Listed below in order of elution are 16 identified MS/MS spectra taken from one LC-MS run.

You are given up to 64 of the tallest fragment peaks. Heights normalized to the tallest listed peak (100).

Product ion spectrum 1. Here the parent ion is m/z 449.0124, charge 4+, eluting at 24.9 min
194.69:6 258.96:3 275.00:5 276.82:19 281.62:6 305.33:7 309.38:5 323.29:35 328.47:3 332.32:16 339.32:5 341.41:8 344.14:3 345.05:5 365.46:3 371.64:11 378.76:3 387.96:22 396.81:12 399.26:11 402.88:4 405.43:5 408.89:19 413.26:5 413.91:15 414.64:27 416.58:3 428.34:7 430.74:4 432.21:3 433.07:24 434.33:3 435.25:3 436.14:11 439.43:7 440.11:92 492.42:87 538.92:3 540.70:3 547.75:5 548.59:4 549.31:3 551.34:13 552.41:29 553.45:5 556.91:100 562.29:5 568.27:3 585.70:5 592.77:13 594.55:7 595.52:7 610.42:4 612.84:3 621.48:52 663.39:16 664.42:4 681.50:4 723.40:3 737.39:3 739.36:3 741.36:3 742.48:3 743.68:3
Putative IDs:
* [TMTpro]-MDK[TMTpro]EETK[TMTpro]	98%
What each peak is: 276.82: y2++ | 341.41: y3++ | 396.81: y4-H2O++ | 436.14: b1 | 492.42: b3++ | 551.34: b2 | 552.41: y2 | 553.45: y2 13C | 556.91: b4++ | 621.48: b5++ | 681.50: y3

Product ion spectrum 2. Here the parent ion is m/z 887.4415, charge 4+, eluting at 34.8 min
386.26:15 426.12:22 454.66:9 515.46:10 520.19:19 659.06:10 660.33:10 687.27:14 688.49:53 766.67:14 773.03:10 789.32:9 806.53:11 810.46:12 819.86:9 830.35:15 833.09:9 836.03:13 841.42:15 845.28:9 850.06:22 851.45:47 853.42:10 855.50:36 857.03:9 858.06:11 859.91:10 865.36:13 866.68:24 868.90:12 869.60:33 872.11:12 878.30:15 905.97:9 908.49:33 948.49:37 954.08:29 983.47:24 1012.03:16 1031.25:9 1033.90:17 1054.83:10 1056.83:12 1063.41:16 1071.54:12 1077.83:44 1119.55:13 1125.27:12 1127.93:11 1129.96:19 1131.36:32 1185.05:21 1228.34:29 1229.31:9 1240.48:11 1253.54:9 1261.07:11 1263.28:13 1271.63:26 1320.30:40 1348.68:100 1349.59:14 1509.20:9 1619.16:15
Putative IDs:
* [TMTpro]-TGGPAYGPSSDVSTASETESEK[TMTpro]REEPNR	99%
What each peak is: 386.26: y3 | 515.46: y4 | 520.19: b3 | 688.49: b5 | 851.45: b6 | 908.49: b7 | 954.08: y23+++ | 983.47: y14++ | 1033.90: y15++ | 1054.83: b25+++ | 1077.83: y16++ | 1185.05: y18++ | 1228.34: y19++ | 1271.63: y20++ | 1320.30: y21++ | 1348.68: y22++

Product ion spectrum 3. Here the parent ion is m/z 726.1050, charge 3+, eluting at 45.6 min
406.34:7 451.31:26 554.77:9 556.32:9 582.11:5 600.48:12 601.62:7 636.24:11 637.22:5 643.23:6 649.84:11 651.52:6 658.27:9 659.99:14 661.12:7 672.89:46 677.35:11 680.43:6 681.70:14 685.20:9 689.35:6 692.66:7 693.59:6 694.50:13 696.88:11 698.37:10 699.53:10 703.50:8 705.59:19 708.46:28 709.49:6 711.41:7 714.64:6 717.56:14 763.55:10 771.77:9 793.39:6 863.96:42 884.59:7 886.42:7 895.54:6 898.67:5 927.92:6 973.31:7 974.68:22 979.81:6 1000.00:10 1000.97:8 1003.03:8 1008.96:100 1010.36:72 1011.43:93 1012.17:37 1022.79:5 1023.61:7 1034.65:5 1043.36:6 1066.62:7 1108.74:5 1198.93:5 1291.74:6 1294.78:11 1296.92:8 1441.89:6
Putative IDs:
* [TMTpro]-TTEVGSVSEVK[TMTpro]K[TMTpro]	90%
What each peak is: 406.34: b1 | 451.31: y1 | 556.32: y4++ | 636.24: b3 | 637.22: b3 13C | 649.84: y6++ | 717.56: b4-H2O | 863.96: b11++ | 1198.93: y5 | 1441.89: y8

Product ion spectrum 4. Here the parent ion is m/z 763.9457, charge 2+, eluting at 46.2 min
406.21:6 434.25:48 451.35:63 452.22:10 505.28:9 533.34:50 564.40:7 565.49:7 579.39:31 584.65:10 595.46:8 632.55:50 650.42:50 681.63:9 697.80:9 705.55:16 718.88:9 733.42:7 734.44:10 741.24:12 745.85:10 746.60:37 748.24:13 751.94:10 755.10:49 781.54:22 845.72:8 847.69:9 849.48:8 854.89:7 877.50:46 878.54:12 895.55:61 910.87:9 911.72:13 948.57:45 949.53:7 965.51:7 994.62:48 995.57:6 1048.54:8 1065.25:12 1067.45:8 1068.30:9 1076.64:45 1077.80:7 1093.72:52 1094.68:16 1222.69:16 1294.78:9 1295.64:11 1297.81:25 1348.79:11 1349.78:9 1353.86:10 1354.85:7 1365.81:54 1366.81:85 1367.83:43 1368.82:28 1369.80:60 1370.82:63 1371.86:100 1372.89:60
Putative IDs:
* [TMTpro]-EVVNMAQK[TMTpro]	99%
What each peak is: 406.21: a1 | 434.25: b1 | 451.35: y1 | 452.22: y1 13C | 505.28: a2 | 533.34: b2 | 579.39: y2 | 632.55: b3 or y3-H2O | 650.42: y3 | 746.60: b4 | 755.10: p-H2O++ | 781.54: y4 | 877.50: b5 | 895.55: y5 | 948.57: b6 | 949.53: b6 13C | 994.62: y6 | 995.57: y6 13C | 1048.54: a7 | 1076.64: b7 | 1077.80: b7 13C | 1093.72: y7 | 1094.68: y7 13C

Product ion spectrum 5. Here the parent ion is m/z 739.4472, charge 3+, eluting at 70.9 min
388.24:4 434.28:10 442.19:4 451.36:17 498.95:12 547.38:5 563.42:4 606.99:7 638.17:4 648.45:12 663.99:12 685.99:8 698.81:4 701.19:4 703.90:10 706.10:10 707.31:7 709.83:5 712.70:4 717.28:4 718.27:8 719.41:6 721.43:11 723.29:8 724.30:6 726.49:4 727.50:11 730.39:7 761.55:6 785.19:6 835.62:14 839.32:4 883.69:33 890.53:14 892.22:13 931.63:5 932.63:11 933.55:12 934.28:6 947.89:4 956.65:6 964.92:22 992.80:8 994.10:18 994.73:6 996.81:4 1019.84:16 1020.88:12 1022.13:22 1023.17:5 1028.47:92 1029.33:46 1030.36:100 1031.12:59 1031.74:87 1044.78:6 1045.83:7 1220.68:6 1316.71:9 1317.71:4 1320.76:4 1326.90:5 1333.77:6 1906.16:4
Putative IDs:
* [TMTpro]-ELTLENSELK[TMTpro]K[TMTpro]	99%
What each peak is: 434.28: b1 | 451.36: y1 | 498.95: y3++ | 547.38: b2 | 563.42: y4++ | 606.99: y5++ | 648.45: b3 | 663.99: y6++ | 761.55: b4 | 785.19: y8++ | 835.62: y9++ | 883.69: y2 | 890.53: b5 | 892.22: y10++ | 996.81: y3 | 1220.68: b8 | 1316.71: b9-NH3 | 1317.71: b9-NH3 13C | 1326.90: y6 | 1333.77: b9

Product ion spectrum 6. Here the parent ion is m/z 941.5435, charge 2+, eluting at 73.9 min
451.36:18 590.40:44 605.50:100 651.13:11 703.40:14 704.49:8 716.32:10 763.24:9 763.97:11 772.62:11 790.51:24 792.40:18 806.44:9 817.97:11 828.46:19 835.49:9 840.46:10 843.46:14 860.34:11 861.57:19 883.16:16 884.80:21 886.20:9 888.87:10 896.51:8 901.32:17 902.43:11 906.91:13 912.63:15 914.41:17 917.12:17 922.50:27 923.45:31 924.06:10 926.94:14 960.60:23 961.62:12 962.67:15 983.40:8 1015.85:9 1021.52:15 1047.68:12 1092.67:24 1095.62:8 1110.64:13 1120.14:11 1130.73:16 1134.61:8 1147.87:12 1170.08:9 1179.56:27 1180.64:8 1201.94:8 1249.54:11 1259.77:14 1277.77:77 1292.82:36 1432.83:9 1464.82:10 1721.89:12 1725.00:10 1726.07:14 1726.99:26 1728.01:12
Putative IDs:
* [TMTpro]-LGDISAVSTEPGK[TMTpro]	99%
What each peak is: 451.36: y1 | 590.40: b3 | 605.50: y3 | 703.40: b4 | 790.51: b5 | 835.49: y5 | 843.46: b6-H2O | 861.57: b6 | 922.50: y6 | 960.60: b7 | 961.62: b7 13C | 1021.52: y7 | 1047.68: b8 | 1092.67: y8 | 1130.73: b9-H2O | 1179.56: y9 | 1180.64: y9 13C | 1259.77: b10-H2O | 1277.77: b10 | 1292.82: y10 | 1464.82: y12

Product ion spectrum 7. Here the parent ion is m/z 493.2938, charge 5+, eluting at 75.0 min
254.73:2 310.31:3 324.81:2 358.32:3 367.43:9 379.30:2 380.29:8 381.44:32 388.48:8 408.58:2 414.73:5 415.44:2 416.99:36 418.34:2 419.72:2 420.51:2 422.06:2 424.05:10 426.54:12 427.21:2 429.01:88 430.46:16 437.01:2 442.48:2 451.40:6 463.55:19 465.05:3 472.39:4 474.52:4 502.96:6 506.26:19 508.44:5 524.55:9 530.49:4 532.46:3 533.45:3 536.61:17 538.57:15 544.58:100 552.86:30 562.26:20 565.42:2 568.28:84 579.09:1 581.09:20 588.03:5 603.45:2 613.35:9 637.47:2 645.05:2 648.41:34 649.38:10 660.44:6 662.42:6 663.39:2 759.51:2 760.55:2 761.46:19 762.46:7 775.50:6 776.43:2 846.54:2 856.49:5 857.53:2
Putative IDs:
* [TMTpro]-IDDIADGAVK[TMTpro]PPPNK[TMTpro]	99%
What each peak is: 381.44: b4++ | 416.99: b5++ | 418.34: b1 | 429.01: y5++ | 451.40: y1 | 463.55: y7+++ | 506.26: y9+++ | 538.57: b8++ | 544.58: y10+++ | 565.42: y2 | 568.28: y11+++ | 648.41: b3 | 649.38: b3 13C | 662.42: y3 | 663.39: y3 13C | 759.51: y4 | 761.46: b4 | 762.46: b4 13C | 856.49: y5 | 857.53: y5 13C

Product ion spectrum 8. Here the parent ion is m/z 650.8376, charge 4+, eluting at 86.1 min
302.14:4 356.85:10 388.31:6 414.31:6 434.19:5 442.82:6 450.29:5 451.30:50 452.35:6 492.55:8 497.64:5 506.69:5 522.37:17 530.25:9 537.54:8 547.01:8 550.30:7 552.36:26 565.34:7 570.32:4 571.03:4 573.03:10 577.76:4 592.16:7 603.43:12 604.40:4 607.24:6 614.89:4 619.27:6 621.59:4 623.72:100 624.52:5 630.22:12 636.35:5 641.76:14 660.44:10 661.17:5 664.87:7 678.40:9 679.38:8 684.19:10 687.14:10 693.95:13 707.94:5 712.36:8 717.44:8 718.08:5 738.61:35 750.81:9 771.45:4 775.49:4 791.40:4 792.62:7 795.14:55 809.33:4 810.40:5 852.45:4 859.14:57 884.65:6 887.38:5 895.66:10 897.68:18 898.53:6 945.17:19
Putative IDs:
* [TMTpro]-YYRPTEVDFLQGDC[Carbamidomethyl]TK[TMTpro]	99%
What each peak is: 356.85: y3++ | 451.30: y1 | 452.35: y1 13C | 552.36: y2 | 603.43: a2 | 664.87: b8++ | 712.36: y3 | 738.61: b9++ | 795.14: b10++ | 859.14: y12++ or b11++ | 945.17: b13++

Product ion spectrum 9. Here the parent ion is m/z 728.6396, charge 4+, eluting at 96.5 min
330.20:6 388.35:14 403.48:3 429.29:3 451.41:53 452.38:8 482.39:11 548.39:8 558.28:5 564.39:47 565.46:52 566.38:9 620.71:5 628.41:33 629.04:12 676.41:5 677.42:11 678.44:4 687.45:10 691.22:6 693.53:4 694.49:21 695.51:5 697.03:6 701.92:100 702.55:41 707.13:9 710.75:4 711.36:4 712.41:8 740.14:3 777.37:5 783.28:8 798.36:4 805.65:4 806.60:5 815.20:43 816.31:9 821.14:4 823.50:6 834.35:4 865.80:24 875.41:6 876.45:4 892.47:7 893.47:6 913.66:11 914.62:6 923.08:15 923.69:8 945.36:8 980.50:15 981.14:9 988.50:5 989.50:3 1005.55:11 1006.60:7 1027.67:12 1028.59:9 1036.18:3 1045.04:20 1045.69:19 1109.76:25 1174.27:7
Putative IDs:
* [TMTpro]-IK[TMTpro]IYEFPETDDEEENK[TMTpro]	99%
What each peak is: 451.41: y1 | 452.38: y1 13C | 482.39: b3++ | 548.39: y2-NH3 | 565.46: y2 | 566.38: y2 13C | 628.41: b5++ | 676.41: y3-H2O | 677.42: y3-NH3 | 678.44: y3-NH3 13C | 694.49: y3 | 695.51: y3 13C | 701.92: b6++ | 707.13: y9++ | 815.20: b8++ | 823.50: y4 | 865.80: b9++ | 923.08: b10++ | 980.50: b11++ | 1045.04: b12++ | 1109.76: b13++ or b4-NH3 | 1174.27: b14++

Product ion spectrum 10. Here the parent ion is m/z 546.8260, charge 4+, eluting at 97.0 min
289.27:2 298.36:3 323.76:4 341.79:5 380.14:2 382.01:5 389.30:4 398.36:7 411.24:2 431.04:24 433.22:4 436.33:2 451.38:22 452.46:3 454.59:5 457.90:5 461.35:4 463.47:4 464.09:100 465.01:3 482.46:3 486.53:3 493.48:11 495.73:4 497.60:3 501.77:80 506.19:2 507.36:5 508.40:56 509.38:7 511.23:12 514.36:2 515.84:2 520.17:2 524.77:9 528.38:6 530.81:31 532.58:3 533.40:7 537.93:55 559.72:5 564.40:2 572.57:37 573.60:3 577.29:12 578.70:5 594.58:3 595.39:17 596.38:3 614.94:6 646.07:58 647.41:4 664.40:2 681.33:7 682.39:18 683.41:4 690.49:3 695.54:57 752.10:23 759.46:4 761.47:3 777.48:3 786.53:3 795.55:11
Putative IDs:
* [TMTpro]-SDFGK[TMTpro]FVLSSGK[TMTpro]	99%
What each peak is: 451.38: y1 | 452.46: y1 13C | 507.36: b2 | 508.40: y2 | 509.38: y2 13C | 511.23: y9+++ | 572.57: b5++ | 595.39: y3 | 596.38: y3 13C | 646.07: b6++ | 664.40: y4-H2O | 682.39: y4 | 695.54: b7++ | 752.10: b8++ | 777.48: y5-H2O | 795.55: y5

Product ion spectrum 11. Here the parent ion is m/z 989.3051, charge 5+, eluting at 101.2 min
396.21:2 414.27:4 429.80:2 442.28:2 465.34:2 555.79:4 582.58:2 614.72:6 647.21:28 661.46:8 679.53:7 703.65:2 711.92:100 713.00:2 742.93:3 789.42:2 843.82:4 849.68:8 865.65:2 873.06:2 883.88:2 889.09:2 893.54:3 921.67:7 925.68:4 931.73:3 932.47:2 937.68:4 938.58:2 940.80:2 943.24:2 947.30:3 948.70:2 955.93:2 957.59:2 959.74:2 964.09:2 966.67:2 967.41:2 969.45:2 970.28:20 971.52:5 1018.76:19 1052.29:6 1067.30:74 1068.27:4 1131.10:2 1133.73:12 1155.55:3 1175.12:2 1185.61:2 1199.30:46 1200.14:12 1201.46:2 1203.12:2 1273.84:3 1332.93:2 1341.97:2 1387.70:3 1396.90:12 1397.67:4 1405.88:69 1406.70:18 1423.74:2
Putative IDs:
* [TMTpro]-AAEAAASAYYNPGNPHNVYMPTSQPPPPPYYPPEDK[TMTpro]K[TMTpro]	99%
What each peak is: 442.28: y2++ | 647.21: b4 | 661.46: y6++ | 865.65: y2-H2O | 873.06: y9++ | 921.67: y10++ | 970.28: y11++ | 1018.76: y12++ or y21+++ | 1052.29: b18++ | 1067.30: y13++ | 1133.73: b19++ | 1199.30: b20++ | 1341.97: b23++ | 1387.70: b11 | 1396.90: b24-H2O++ | 1405.88: b24++

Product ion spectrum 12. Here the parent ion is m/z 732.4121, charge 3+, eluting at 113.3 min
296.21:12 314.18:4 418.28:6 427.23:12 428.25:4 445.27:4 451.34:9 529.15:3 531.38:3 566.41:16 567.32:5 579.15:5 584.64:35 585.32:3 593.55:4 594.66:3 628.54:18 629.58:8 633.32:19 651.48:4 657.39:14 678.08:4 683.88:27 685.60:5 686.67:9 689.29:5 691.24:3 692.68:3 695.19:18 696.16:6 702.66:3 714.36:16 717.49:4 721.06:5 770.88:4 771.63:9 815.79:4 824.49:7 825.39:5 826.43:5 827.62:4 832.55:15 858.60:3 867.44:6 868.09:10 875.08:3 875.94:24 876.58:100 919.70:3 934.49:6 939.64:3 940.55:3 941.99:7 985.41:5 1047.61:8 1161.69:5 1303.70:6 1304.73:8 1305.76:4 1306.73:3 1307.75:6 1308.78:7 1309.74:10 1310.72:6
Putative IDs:
* [Acetyl]-ALSMPLNGLK[TMTpro]EEDK[TMTpro]	99%
What each peak is: 296.21: b3-H2O | 314.18: b3 | 427.23: b4-H2O | 428.25: b4-H2O 13C | 445.27: b4 | 451.34: y1 | 566.41: y2 | 567.32: y2 13C | 584.64: y10+++ | 657.39: y12+++ | 686.67: b10++ | 695.19: y3 or y13+++ | 714.36: y7++ | 770.88: y8++ | 824.49: y4 | 875.94: y10++ | 939.64: b9

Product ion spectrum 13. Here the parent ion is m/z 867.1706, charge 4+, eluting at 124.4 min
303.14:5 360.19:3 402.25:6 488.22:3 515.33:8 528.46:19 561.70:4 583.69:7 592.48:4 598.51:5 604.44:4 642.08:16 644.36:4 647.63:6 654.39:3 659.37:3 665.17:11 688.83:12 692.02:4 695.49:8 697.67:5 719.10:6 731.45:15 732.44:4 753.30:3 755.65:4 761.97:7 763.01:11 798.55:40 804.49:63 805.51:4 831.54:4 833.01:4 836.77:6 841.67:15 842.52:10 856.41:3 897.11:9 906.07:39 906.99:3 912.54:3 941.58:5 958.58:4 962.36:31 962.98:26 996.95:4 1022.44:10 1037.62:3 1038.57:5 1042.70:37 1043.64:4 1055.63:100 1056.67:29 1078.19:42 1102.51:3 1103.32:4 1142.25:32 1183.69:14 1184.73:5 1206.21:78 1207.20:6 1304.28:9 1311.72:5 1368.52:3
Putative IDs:
* [TMTpro]-FEFQPHMGDMASQLC[Carbamidomethyl]AQQPVQSELVQR	99%
What each peak is: 303.14: y2 | 402.25: y3 | 515.33: y4 | 528.46: y9++ | 592.48: y10++ | 644.36: y5 | 692.02: y12++ | 731.45: y6 | 732.44: y6 13C | 763.01: b10++ or y13-H2O++ | 798.55: b11++ | 841.67: b12++ or y7-H2O | 856.41: b4 | 897.11: b13-H2O++ | 906.07: b13++ | 941.58: y8-NH3 | 958.58: y8 | 962.36: b14++ | 1038.57: y9-NH3 | 1042.70: b15++ | 1055.63: y9 | 1056.67: y9 13C | 1078.19: b16++ | 1142.25: b17++ | 1183.69: y10 | 1184.73: y10 13C | 1206.21: b18++ | 1304.28: b20++ | 1311.72: y11

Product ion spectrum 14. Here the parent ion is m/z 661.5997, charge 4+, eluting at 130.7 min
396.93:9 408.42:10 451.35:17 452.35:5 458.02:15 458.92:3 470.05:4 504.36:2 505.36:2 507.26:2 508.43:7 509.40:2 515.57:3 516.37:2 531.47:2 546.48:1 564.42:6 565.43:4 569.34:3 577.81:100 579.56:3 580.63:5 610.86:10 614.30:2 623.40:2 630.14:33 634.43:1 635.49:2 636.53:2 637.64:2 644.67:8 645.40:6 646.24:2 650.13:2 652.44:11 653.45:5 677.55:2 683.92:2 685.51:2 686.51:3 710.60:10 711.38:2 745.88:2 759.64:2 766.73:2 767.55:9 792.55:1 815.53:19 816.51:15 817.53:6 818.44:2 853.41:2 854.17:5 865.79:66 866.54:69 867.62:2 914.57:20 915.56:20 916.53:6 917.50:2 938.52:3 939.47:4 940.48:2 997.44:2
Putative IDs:
* [TMTpro]-SIFYVPDM[Oxidation]K[TMTpro]PSMFDVSR	95%
What each peak is: 408.42: b4++ | 458.02: y9+++ or b5++ | 470.05: y8++ | 505.36: b2 | 623.40: y5 | 652.44: b3 | 653.45: b3 13C | 759.64: y10++ | 815.53: b4 | 865.79: y12++ | 914.57: b5 | 938.52: y8

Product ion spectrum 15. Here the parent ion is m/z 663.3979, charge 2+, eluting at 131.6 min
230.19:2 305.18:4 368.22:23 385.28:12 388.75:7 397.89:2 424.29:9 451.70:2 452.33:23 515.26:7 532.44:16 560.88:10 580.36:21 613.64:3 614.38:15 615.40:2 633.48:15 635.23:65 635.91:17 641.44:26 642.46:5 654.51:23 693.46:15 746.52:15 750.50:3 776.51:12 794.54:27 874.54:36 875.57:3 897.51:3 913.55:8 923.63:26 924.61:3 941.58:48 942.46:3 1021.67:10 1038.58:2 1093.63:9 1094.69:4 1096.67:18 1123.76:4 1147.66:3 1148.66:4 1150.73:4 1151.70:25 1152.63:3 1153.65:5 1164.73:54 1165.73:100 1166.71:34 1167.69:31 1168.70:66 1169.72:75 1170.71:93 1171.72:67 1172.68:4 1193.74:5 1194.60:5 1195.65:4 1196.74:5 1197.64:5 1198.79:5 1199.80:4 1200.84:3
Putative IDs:
* [TMTpro]-FQLTFPLR	99%
What each peak is: 368.22: y3-NH3 | 385.28: y3 | 424.29: a1 | 452.33: b1 | 515.26: y4-NH3 | 532.44: y4 | 580.36: b2 | 633.48: y5 | 654.51: p-H2O++ | 693.46: b3 | 746.52: y6 | 776.51: b4-H2O | 794.54: b4 | 874.54: y7 | 875.57: y7 13C | 913.55: a5 | 923.63: b5-H2O | 941.58: b5 | 942.46: b5 13C | 1021.67: b6-NH3 | 1038.58: b6 | 1123.76: a7 | 1151.70: b7 | 1152.63: b7 13C

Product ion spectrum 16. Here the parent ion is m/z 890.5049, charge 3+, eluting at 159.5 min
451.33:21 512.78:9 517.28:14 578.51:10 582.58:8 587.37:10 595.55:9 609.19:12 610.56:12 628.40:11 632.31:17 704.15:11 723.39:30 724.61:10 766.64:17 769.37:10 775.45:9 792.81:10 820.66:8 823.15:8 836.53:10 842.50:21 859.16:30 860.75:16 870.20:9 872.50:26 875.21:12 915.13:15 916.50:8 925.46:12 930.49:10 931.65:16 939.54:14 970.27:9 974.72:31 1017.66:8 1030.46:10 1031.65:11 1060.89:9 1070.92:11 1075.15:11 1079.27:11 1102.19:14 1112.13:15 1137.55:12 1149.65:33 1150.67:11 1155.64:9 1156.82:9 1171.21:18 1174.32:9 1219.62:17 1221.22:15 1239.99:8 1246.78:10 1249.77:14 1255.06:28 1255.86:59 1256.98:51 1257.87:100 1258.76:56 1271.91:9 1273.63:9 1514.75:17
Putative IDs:
* [TMTpro]-SSAYESLMEIVK[TMTpro]NSAK[TMTpro]	90%
What each peak is: 451.33: y1 | 578.51: y5++ or b8-H2O++ | 587.37: b8++ | 723.39: y4 | 842.50: b5 | 1060.89: y13++ | 1155.64: y5 | 1514.75: b11

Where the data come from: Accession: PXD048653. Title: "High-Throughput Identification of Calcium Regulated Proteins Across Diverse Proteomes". The specimen is from Homo sapiens. The sample: strain: HEK293T; material: cell lysate, soluble fraction after heating; treatment: thermal gradient 42-62 °C (PISA); fraction: 3. enzyme=trypsin. The mass spectrometer used was Orbitrap Eclipse, with CID as the fragmentation method. Low-resolution MS/MS; allow 0.5 m/z on fragment masses.